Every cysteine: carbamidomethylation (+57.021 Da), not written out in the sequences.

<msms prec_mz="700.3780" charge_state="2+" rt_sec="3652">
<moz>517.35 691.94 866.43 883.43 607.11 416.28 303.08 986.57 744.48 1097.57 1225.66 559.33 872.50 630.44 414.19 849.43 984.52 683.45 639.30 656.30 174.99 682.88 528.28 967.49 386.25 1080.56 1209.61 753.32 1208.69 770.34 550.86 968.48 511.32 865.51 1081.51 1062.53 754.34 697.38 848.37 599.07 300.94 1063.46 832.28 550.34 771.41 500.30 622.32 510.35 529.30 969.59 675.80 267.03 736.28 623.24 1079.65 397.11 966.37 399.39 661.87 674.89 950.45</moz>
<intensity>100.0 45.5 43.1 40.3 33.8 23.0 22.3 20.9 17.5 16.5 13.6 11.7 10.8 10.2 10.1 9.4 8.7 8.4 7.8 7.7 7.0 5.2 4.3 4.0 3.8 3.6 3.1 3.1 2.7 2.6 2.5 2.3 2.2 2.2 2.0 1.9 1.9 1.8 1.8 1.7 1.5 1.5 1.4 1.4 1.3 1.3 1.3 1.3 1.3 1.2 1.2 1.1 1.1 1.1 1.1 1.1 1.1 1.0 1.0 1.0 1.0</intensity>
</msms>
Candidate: GENLNQNITLQR (prob. 99%)
Modified residues: none
Molecular formula: C57H98N20O21
Calculated mass: 1398.7215 Da
Error: +14.2 ppm
Intensity explained: 77%
Bonds covered: 9 of 11
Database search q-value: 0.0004
Taxon: Desulfococcus multivorans
Precursor neutral mass: 1398.741 Da
Residues whose order the peaks leave open: G1-E2, N3-L4
Fragment ions:
y4: 517.35
b8-NH3: 866.43
b8: 883.43
y10++: 607.11
y3: 416.28
y2: 303.08
y8: 986.57
y6: 744.48
b10: 1097.57
b11: 1225.66
y7: 872.50
y5: 630.44
b4: 414.19
b9: 984.52
b6-NH3: 639.30
b6: 656.30
b5: 528.28
b9-NH3: 967.49
a4: 386.25
b10-NH3: 1080.56
b7-NH3: 753.32
b11-NH3: 1208.69
b7: 770.34
b5-NH3: 511.32
b8-H2O: 865.51
b10-NH3 iso1: 1081.51
b7-NH3 iso1: 754.34
b7 iso1: 771.41
b5 iso1: 529.30

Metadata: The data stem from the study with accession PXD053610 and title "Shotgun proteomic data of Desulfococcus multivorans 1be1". organism=Desulfococcus multivorans DSM 2059. Experimental condition: strain: 1be1 (DSM 2059); material: cells; extract: whole-cell lysate, tryptic digest (soluble proteins, shotgun). The enzyme used for digestion was trypsin. Instrument | Bruker Daltonics amaZon series. Fragment m/z values are accurate only to about 0.5.